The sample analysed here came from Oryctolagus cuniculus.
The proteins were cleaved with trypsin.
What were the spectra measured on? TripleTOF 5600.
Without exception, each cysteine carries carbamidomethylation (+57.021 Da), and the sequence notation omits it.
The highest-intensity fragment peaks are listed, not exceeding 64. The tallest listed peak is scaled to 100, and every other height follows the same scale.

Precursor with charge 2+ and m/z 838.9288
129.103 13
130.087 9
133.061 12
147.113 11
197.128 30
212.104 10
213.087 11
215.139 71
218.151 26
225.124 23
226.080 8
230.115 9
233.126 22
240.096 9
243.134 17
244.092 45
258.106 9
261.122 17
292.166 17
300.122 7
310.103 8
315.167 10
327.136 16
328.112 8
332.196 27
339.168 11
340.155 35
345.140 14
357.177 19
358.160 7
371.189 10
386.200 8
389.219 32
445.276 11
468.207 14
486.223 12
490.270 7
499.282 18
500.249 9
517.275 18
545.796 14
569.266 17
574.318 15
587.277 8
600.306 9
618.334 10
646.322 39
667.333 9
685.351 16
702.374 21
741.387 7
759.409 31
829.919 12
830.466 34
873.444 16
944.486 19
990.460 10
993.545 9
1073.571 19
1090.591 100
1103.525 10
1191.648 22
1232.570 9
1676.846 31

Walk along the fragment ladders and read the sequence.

A neutral mass of 1675.843 Da follows from the precursor at m/z 838.9288 with charge 2+.

y series, reading in from the C-terminus, initial value water plus a proton (19.018):
y1 147.113: +128.095 = K
y2 218.151: +71.038 = A
y3 332.196: +114.045 = N
y4 445.276: +113.080 = L/I
y5 574.318: +129.042 = E
y6 702.374: +128.056 = Q
y7 830.466: +128.092 = K
y8 993.545: +163.079 = Y
y9 1090.591: +97.046 = P
y10 1191.648: +101.057 = T
From the end of the y ladder to the whole peptide (MH+): 485.20 = a stretch of undetermined residues

b ladder (N-terminus first), start = proton (1.007):
b2 243.134: +242.127 = perhaps E + L/I, or K + N (order unknown)
b3 358.160: +115.026 = D
b4 486.223: +128.063 = Q
b5 587.277: +101.054 = T
b(n) 1232.570: +645.293 = a stretch of undetermined residues

What the steps support is <242.127>DQTPYKQELNAK; they leave the rest open. Read L as L or I.

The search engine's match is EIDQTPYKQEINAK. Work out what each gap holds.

The gap of 242.127 is EI, calculated 242.127.
Peptide mass: 1675.842 Da (calculated).

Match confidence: 99%
Fragment ions:
147.113 y1+
218.151 y2+
332.196 y3+
445.276 y4+
574.318 y5+
702.374 y6+
830.466 y7+
993.545 y8+
1090.591 y9+
545.796 y9++
1191.648 y10+
243.134 b2+
358.160 b3+
486.223 b4+
587.277 b5+
1103.525 b9+
1232.570 b10+
129.103 y1-H2O+
130.087 y1-NH3+
315.167 y3-NH3+
685.351 y6-NH3+
1073.571 y9-NH3+
225.124 b2-H2O+
340.155 b3-H2O+
468.207 b4-H2O+
569.266 b5-H2O+
215.139 a2+
829.919 p-H2O++
1676.846 p+
212.104 internal QT-H2O
230.115 internal QT
244.092 internal DQ
261.122 internal PY
292.166 internal YK
345.140 internal DQT
357.177 internal IDQ
389.219 internal PYK
490.270 internal TPYK
517.275 internal PYKQ
646.322 internal PYKQE
759.409 internal PYKQEI